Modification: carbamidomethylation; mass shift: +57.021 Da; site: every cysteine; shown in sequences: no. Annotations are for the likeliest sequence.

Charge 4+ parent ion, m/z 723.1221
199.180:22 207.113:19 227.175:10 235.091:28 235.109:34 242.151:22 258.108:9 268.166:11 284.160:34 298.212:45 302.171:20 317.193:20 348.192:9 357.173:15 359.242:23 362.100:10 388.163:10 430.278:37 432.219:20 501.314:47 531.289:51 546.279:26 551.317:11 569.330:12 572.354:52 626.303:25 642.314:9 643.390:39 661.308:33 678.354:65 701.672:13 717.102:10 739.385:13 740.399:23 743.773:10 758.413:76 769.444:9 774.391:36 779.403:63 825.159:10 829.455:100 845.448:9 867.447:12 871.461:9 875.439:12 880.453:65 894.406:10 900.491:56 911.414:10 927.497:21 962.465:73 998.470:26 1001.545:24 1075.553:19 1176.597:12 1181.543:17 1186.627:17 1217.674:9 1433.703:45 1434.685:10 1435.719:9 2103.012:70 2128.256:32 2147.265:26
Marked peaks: [(546.28, "y4+"), (661.31, "y5+ +D"), (774.39, "y6+ +L"), (875.44, "y7+ +T"), (962.47, "y8+ +S"), (1075.55, "y9+ +L"), (1176.60, "y10+ +T"), (1434.69, "y12+ +EE"), (911.41, "y15++ +CNI"), (2103.01, "y18+ +PAL"), (701.67, "y18+++"), (302.17, "b3+ +TSI"), (284.16, "b3-H2O+"), (569.33, "b6-H2O+"), (769.44, "b8-H2O+"), (298.21, "internal IIA"), (357.17, "internal NIE"), (388.16, "internal LCN")]
Match: TSIIATISPALCNIEETLSTLDYAHR [good, 90%]
Modifications: only the fixed ones; Elemental formula: C125H205N33O43S; Theoretical neutral mass: 2888.4590 Da; Share of listed intensity explained: 27%; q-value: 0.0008; From protein: Kinesin motor domain-containing protein (NEMVEDRAFT_v1g238203, A7RH21); Protein positions: 322-347; Protein's organism: Nematostella vectensis; Precursor neutral mass: 2888.459 Da

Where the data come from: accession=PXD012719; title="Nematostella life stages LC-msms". Species sampled: Nematostella vectensis. Cleavage enzyme: trypsin. Instrument | Q Exactive. Charge deconvolution was applied to those fragments whose charge was readable.